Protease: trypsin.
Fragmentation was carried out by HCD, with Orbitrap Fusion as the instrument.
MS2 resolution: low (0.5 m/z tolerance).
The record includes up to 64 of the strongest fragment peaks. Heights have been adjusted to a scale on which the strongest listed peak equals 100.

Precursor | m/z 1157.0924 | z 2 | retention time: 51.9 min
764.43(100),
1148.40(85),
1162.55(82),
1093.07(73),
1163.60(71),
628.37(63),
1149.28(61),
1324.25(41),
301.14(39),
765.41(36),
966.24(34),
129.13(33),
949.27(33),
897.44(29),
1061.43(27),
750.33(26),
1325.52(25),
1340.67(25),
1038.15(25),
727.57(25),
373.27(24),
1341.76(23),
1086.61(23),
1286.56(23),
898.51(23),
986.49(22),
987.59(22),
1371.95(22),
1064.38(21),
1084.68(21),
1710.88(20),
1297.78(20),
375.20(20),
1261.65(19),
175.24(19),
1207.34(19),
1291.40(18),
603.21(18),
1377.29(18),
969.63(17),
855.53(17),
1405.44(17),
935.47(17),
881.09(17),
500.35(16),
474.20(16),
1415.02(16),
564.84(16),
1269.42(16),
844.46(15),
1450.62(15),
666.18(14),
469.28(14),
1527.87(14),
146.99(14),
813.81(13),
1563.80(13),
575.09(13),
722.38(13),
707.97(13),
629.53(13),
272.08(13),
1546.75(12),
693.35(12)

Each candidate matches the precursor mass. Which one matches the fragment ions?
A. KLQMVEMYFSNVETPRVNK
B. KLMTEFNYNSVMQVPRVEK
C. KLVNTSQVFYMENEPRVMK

The answer is KLMTEFNYNSVMQVPRVEK, option B. Matched b and y ions by option: 5 for A, 15 for B and 4 for C.

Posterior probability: 99%
Ions assigned:
| m/z | ion |
|---|---|
| 146.99 | y1 |
| 375.20 | y3 |
| 628.37 | y5 |
| 727.57 | y6 |
| 855.53 | y7 |
| 986.49 | y8 |
| 1286.56 | y11 |
| 1563.80 | y13 |
| 1710.88 | y14 |
| 1093.07 | y18^2+ |
| 373.27 | b3 |
| 474.20 | b4 |
| 603.21 | b5 |
| 750.33 | b6 |
| 129.13 | y1-H2O |
| 1546.75 | y13-NH3 |
| 722.38 | a6 |
| 1148.40 | p-H2O^2+ |
| 629.53 | y5 13C |